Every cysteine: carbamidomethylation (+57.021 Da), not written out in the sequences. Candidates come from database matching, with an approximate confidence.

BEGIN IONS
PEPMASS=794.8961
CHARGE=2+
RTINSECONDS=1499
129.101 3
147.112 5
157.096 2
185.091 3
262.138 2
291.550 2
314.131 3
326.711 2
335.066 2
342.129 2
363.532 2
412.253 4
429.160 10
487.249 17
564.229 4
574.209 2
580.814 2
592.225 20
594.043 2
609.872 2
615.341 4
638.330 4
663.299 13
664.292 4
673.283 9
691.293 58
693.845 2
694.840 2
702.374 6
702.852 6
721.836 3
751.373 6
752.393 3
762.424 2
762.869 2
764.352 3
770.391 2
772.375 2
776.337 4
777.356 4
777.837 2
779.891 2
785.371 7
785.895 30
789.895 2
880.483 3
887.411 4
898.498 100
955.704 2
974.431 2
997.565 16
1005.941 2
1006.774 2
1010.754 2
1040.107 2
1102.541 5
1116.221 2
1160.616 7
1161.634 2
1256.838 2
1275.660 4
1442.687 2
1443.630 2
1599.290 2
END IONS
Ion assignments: 129.10 is y(1)-H2O, 147.11 is y(1), 157.10 is a(2), 185.09 is b(2), 262.14 is y(2), 314.13 is b(3), 342.13 is int. PED, 412.25 is int. PVSK, 429.16 is b(4), 487.25 is y(4), 564.23 is a(5), 574.21 is b(5)-H2O, 580.81 is y(10)++, 592.23 is b(5), 615.34 is y(5), 638.33 is y(11)++, 663.30 is a(6), 673.28 is b(6)-H2O, 691.29 is b(6), 693.85 is y(12)-H2O++, 702.37 is y(6), 702.85 is y(12)++, 721.84 is b(13)++, 751.37 is y(13)++, 785.90 is prec-H2O++, 880.48 is y(8)-H2O, 887.41 is b(8), 898.50 is y(8), 974.43 is b(9), 997.57 is y(9), 1102.54 is b(10), 1160.62 is y(10), 1275.66 is y(11), 1442.69 is b(13)
Call: SPEDYVPVSKPQDK
Assignment confidence: 0.99
Also possible: none in contention
Calculated monoisotopic mass: 1587.7781 Da
Precursor neutral mass: 1587.778 Da

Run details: Sample conditions: run type: standard. The method of fragmentation was HCD. Source: synthetic peptides.